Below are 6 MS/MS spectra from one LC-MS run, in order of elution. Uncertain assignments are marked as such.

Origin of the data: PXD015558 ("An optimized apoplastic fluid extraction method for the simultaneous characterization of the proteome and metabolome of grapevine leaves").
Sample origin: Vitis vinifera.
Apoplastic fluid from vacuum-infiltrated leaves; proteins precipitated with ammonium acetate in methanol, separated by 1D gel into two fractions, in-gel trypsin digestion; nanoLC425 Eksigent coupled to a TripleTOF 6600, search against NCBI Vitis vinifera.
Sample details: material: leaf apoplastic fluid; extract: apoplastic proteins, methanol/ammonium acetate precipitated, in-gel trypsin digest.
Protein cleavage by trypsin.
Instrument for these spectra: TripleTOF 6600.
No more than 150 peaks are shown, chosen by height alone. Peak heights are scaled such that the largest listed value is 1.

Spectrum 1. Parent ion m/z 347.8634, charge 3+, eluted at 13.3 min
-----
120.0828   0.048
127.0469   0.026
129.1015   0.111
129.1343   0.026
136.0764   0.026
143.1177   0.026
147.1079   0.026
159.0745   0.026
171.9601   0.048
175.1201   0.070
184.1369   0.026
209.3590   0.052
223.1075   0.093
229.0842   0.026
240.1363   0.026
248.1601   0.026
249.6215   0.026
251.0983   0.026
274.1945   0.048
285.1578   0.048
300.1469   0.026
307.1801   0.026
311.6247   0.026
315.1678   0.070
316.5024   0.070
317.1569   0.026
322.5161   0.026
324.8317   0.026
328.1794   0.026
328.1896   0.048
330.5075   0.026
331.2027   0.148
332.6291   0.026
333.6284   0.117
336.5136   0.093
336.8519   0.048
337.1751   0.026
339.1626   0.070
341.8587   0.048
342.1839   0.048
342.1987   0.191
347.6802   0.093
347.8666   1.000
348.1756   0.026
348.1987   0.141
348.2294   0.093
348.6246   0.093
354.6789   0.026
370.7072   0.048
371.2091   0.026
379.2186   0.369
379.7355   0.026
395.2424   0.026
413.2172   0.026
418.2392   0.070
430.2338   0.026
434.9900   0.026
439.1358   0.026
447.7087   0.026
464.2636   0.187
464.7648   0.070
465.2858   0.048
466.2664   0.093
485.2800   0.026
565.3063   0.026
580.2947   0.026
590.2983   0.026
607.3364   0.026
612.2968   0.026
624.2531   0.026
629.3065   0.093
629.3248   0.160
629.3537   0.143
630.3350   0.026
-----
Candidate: NGIKPNSGVR
Chance of being right: 80%
Other contenders: none found
Measured neutral mass: 1040.568 Da
Peak identities: 175.12 (y1), 274.19 (y2), 285.16 (b3), 315.17 (y6 2+), 331.20 (y3), 341.86 (precursor-H2O 3+), 342.18 (precursor-NH3 3+), 347.87 (precursor 3+), 348.20 (precursor 3+ iso1), 370.71 (y7-NH3 2+), 371.21 (y7-NH3 2+ iso1), 379.22 (y7 2+), 395.24 (b4-H2O), 418.24 (y4), 464.26 (y9 2+), 464.76 (y9 2+ iso1), 607.34 (b6-NH3), 612.30 (y6-NH3), 629.32 (y6), 630.34 (y6 iso1)

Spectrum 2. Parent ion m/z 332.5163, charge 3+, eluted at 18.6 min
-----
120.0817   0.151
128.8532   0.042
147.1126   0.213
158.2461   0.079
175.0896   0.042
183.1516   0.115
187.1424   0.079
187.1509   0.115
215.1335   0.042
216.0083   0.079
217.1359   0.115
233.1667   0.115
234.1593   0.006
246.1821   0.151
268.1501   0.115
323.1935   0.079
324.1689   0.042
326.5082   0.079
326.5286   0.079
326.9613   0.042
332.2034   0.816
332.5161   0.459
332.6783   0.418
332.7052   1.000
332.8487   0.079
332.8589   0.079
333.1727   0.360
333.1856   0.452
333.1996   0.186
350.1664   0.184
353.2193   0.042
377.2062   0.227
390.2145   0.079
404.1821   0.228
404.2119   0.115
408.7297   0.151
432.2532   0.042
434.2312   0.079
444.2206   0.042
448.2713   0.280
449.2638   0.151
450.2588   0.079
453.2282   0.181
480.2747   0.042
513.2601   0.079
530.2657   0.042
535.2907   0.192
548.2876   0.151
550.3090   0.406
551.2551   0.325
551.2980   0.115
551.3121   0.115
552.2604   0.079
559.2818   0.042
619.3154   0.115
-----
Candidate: NKFASAMVK
Chance of being right: 90%
Other contenders: none found
Formula: C44H74N12O12S; Calculated monoisotopic mass: 994.5270 Da; Matched intensity: 26%; Measured neutral mass: 994.527 Da; Order not shown by the fragments: N1-K2
Peak identities: 120.08 (imm(F)), 147.11 (y1), 246.18 (y2), 268.15 (y5 2+), 326.51 (precursor-H2O 3+), 332.52 (precursor 3+), 332.85 (precursor 3+ iso1), 377.21 (y7 2+), 390.21 (b3), 432.25 (y8-H2O 2+), 444.22 (b4-NH3), 448.27 (y4), 530.27 (b5-H2O), 535.29 (y5), 548.29 (b5), 619.32 (b6)

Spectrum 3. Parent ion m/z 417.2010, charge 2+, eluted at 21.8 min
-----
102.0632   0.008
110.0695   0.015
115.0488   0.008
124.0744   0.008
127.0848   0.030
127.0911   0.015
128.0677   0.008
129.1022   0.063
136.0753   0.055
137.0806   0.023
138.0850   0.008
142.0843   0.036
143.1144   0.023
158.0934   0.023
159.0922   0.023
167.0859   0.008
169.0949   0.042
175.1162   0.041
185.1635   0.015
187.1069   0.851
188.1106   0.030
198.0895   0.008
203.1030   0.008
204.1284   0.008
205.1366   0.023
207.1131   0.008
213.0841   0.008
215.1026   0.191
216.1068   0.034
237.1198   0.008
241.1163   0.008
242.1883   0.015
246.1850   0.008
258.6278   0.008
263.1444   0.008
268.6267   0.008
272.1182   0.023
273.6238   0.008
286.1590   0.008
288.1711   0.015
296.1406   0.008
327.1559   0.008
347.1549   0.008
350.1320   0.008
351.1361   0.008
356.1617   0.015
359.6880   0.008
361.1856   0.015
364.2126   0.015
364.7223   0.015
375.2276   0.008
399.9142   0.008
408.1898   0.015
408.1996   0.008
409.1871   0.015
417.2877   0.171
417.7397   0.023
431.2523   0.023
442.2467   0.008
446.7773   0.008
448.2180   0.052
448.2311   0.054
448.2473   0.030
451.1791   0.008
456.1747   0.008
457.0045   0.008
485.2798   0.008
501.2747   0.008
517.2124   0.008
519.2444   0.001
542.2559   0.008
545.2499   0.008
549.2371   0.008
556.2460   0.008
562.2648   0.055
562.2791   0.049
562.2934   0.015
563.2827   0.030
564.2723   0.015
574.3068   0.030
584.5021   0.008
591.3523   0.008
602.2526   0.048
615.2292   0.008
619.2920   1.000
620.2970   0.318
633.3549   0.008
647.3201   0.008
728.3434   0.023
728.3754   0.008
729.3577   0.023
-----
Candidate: DVGNSWR
Chance of being right: 85%
Other contenders: none found
Formula: C35H52N12O12; Calculated monoisotopic mass: 832.3828 Da; Matched intensity: 69%; Measured neutral mass: 832.387 Da; Order not shown by the fragments: none
Peak identities: 158.09 (y1-NH3), 159.09 (imm(W)), 175.12 (y1), 187.11 (a2), 188.11 (a2 iso1), 215.10 (b2), 216.11 (b2 iso1), 272.12 (b3), 359.69 (y6 2+), 361.19 (y2), 408.19 (precursor-H2O 2+), 448.23 (y3), 456.17 (b5-NH3), 545.25 (y4-NH3), 562.28 (y4), 563.28 (y4 iso1), 602.25 (y5-NH3), 619.29 (y5), 620.30 (y5 iso1)

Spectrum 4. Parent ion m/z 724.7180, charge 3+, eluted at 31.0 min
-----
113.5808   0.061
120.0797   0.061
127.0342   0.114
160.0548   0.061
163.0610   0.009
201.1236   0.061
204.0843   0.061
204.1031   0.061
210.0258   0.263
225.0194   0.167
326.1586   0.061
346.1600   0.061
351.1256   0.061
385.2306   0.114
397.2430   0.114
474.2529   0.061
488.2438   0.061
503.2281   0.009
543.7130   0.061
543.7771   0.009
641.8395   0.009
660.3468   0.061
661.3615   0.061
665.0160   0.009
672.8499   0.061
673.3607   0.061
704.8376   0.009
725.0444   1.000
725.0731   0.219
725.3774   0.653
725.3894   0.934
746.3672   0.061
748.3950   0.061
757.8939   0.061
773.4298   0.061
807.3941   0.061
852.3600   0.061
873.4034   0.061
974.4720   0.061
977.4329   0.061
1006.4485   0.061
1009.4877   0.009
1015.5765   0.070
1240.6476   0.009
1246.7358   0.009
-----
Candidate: unidentified
Measured neutral mass: 2171.132 Da

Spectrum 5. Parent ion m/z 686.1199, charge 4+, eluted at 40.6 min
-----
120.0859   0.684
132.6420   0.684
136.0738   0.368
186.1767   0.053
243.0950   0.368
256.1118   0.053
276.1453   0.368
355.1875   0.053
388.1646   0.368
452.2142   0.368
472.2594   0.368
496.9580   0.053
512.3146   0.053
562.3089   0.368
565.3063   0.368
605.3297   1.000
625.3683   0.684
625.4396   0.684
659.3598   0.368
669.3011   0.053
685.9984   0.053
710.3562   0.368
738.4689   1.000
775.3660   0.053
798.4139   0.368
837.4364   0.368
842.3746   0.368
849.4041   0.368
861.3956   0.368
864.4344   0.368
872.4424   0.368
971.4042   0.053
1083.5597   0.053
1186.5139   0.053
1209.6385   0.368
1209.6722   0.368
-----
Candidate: KGVVQLIYNNQFQPEKHIDETLK
Chance of being right: 55%
Other contenders: none found
Measured neutral mass: 2740.450 Da
Peak identities: 136.07 (imm(Y)), 472.26 (y4-H2O), 512.31 (b5), 565.31 (b10 2+), 605.33 (y5), 738.47 (b7), 798.41 (y13-NH3 2+), 837.44 (y7-H2O), 1209.64 (y10)

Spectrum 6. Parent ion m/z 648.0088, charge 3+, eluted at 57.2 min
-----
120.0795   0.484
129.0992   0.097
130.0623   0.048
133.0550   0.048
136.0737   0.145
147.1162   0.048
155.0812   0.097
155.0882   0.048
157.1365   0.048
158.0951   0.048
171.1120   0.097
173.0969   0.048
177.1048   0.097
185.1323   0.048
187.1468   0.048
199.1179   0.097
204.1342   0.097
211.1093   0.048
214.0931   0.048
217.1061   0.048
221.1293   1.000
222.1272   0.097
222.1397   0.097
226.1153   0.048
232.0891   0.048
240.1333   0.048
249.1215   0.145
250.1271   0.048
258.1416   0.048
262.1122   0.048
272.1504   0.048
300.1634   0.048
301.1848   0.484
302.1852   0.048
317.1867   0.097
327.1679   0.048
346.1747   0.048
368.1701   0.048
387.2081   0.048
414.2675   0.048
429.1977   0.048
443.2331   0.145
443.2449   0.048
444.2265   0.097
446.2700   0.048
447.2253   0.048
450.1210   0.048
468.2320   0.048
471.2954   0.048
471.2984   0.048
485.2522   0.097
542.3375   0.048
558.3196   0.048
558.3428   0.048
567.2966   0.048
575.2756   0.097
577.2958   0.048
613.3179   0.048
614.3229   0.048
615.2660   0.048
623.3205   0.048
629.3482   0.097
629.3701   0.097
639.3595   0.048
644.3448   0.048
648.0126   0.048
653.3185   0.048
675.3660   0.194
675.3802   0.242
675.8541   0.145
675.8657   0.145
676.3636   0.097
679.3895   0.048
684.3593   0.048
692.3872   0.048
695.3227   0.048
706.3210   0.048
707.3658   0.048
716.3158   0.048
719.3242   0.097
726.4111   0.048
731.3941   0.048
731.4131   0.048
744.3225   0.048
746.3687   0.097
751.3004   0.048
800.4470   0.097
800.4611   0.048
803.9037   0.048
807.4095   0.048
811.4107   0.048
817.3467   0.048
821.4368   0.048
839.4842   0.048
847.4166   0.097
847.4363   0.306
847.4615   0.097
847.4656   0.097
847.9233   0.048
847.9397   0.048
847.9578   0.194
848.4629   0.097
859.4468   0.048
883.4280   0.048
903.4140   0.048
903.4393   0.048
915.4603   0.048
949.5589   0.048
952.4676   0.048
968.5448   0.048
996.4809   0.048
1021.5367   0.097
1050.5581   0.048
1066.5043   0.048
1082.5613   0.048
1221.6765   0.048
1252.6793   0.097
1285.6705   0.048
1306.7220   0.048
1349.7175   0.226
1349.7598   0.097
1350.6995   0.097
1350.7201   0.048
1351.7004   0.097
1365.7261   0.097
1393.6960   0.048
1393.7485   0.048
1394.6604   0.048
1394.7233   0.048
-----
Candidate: TFSSSVSGINYGLASGLPGK
Chance of being right: 85%
Other contenders: none found
Formula: C86H136N22O29; Calculated monoisotopic mass: 1940.9844 Da; Matched intensity: 31%; Protein: Non-specific lipid-transfer protein (Q850K5); Measured neutral mass: 1941.005 Da; Order not shown by the fragments: S4-L13
Peak identities: 120.08 (imm(F)), 129.10 (y1-H2O), 136.07 (imm(Y)), 147.12 (y1), 204.13 (y2), 221.13 (a2), 240.13 (internal SGI-H2O), 249.12 (b2), 250.13 (b2 iso1), 258.14 (internal SGI), 301.18 (y3), 302.19 (y3 iso1), 414.27 (y4), 471.30 (y5), 558.32 (y6), 614.32 (y19 3+), 629.37 (y7), 803.90 (y17 2+), 847.44 (y18 2+)